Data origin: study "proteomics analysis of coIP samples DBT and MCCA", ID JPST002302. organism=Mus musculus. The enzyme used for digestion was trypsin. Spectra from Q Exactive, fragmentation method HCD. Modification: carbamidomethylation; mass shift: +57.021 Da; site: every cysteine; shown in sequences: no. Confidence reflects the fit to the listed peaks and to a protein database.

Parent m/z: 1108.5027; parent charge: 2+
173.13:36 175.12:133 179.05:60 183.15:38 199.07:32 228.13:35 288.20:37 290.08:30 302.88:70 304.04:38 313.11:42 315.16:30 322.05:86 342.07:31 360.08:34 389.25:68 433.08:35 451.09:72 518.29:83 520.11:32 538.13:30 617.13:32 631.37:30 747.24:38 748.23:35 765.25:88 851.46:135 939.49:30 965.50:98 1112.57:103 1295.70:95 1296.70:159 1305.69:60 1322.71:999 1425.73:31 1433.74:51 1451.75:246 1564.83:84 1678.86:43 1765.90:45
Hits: none found
Precursor neutral mass: 2214.991 Da